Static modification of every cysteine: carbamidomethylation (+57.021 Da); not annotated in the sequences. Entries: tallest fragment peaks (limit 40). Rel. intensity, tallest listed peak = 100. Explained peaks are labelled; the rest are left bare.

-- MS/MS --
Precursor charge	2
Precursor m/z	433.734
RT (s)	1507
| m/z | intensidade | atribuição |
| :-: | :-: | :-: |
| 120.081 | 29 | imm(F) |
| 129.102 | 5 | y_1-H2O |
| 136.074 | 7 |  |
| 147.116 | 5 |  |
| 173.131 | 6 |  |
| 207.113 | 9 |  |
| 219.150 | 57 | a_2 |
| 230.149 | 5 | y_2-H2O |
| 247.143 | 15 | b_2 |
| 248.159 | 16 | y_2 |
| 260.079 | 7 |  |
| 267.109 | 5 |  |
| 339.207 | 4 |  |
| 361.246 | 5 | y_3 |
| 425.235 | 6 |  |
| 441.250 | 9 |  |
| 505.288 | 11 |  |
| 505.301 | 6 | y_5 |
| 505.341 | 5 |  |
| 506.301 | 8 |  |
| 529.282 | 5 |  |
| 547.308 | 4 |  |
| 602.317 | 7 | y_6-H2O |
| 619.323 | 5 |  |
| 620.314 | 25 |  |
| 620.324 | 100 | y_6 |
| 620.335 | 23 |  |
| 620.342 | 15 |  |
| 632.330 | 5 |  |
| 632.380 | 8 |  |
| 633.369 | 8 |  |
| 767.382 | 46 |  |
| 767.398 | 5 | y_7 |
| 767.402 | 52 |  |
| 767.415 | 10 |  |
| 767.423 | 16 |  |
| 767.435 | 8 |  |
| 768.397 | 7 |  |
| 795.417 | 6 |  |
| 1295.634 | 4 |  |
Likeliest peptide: VFDGSITK (prob. 99%)
Formula: C39H63N9O13; Calculated monoisotopic mass: 865.4545 Da; Intensity explained: 43%; Cleavages seen: 5 of 7; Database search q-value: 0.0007; Protein's organism: Pan troglodytes; Neutral mass: 865.453 Da; Residues the ladder does not order: G4-S5, T7-K8

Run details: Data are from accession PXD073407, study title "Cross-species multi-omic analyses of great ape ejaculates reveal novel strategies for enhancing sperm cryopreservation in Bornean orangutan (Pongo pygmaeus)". Species in the dataset: Pan troglodytes and Pongo pygmaeus. Sample conditions: material: sperm cells. The protease used was trypsin. Analysis was carried out on Orbitrap Fusion.